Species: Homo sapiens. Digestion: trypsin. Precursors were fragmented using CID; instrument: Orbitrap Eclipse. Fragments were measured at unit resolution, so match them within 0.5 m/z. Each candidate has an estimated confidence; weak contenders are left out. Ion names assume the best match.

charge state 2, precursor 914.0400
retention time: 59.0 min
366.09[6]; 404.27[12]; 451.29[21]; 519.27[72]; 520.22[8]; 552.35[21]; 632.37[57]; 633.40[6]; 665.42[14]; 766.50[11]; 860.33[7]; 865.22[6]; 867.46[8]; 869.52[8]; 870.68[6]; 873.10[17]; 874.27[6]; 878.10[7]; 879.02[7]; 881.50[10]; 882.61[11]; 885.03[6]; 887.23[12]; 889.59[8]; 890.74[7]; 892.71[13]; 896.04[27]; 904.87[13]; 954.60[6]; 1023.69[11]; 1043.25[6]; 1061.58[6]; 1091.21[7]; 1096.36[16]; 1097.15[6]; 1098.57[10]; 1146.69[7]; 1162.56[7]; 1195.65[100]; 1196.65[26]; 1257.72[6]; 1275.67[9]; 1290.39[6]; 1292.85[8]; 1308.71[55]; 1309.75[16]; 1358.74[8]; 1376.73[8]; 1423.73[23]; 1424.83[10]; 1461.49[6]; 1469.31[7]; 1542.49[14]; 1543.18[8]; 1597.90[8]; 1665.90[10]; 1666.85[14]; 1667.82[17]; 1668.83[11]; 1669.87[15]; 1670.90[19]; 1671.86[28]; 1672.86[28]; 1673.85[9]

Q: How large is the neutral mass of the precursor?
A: The value is 1826.065 Da, the product of (m/z − 1.00728) and 2.

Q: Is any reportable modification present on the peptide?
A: Yes, the peptide is modified: a TMTpro tag on the N-terminus and a TMTpro tag on K12.

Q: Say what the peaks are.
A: 451.29 = y1 +K[TMTpro]; 552.35 = y2 +T; 665.42 = y3 +L; 766.50 = y4 +T; 867.46 = y5 +T; 954.60 = y6 +S; 1098.57 = y8 +GS; 1195.65 = y9 +P; 1308.71 = y10 +L; 1423.73 = y11 +D; 404.27 = b1 +[TMTpro]-V; 519.27 = b2 +D; 632.37 = b3 +L; 1061.58 = b8; 1162.56 = b9 +T; 1275.67 = b10 +L; 1376.73 = b11 +T; 1257.72 = b10-H2O; 1358.74 = b11-H2O; 904.87 = precursor-H2O^2+; 520.22 = b2 isotope; 633.40 = b3 isotope; 1196.65 = y9 isotope; 1309.75 = y10 isotope; 1424.83 = y11 isotope

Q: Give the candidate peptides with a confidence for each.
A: [TMTpro]-VDLPGSSTTLTK[TMTpro] (confidence 99%)

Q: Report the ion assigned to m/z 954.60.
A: The ion observed at m/z 954.60 is y6. It represents the last 6 residues (STTLTK), charge 1+.

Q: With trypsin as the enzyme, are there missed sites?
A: The peptide contains none.